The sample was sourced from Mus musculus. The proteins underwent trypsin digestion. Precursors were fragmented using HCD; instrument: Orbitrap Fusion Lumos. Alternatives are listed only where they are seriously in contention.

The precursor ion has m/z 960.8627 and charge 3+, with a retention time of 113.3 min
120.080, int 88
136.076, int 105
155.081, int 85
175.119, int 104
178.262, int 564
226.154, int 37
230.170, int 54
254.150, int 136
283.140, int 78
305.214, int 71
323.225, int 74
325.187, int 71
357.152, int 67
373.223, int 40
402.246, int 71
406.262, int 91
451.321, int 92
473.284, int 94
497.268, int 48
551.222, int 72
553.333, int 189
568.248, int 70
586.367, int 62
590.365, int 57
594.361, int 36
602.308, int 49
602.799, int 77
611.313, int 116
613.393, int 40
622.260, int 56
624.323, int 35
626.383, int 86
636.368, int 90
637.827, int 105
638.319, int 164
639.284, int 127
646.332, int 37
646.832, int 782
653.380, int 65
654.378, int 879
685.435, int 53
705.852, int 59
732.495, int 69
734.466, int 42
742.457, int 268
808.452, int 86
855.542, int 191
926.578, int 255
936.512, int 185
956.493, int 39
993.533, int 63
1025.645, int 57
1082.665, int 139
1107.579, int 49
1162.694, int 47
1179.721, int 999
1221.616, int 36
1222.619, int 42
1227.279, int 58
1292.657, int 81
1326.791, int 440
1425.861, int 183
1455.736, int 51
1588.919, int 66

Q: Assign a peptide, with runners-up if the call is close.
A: [+304.2071]-TFTPGQGNNAYVFPGVALGVIAGGIR (0.99)

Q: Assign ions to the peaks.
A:
  120.080 imm(F)
  136.076 imm(Y)
  155.081 PG internal
  175.119 y1
  254.150 PGV internal
  283.140 PGQ internal
  305.214 intact tag
  325.187 PGVA internal
  357.152 GQGN internal
  402.246 y4
  406.262 b1
  473.284 y5
  553.333 b2
  568.248 PGQGNN internal
  586.367 y6
  590.365 y13^2
  626.383 a3
  636.368 b3-18
  654.378 b3
  685.435 y7
  742.457 y8
  808.452 b5
  855.542 y9
  926.578 y10
  936.512 b6
  993.533 b7
  1025.645 y11
  1082.665 y12
  1107.579 b8
  1162.694 y13-17
  1179.721 y13
  1221.616 b9
  1222.619 b9 13C
  1292.657 b10
  1326.791 y14
  1425.861 y15
  1588.919 y16

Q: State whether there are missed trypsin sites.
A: There are none.

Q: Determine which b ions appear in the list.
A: b1, b2, b3, b5, b6, b7, b8, b9 and b10.

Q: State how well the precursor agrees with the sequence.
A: Calculation gives m/z 960.8612, hence an error of +1.5 ppm.